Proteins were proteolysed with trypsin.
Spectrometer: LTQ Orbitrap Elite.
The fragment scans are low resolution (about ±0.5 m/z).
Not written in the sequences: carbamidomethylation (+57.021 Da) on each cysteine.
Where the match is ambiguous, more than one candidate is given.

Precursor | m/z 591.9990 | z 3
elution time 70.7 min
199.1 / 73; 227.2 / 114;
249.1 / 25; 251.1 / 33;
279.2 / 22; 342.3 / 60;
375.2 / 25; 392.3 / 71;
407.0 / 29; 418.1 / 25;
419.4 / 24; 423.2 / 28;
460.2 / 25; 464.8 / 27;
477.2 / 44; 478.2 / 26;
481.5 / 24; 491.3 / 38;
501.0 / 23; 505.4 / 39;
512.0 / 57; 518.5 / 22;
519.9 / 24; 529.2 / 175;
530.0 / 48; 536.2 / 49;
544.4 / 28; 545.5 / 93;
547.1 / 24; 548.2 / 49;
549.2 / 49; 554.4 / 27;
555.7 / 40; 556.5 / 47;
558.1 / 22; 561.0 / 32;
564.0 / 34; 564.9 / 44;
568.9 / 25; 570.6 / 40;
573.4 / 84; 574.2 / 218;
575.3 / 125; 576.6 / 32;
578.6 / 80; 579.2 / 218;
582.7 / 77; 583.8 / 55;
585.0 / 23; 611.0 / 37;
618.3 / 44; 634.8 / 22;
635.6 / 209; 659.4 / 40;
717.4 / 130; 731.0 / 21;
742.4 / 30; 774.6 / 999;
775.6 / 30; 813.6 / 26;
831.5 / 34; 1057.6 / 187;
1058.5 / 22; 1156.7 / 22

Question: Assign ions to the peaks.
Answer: 659.4 -> y5, 1057.6 -> y9, 529.2 -> y9 2+, 1156.7 -> y10, 579.2 -> y10 2+, 635.6 -> y11 2+, 774.6 -> y13 2+, 227.2 -> b2, 342.3 -> b3, 717.4 -> b6 or y12 2+, 1058.5 -> y9 isotope

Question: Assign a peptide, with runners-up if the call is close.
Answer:
1. LLDYIVPDSVHVLYK, probability 0.99

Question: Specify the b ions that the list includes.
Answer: b2 and b3.

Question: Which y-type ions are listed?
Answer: y5, y9, y10, y11 and y13.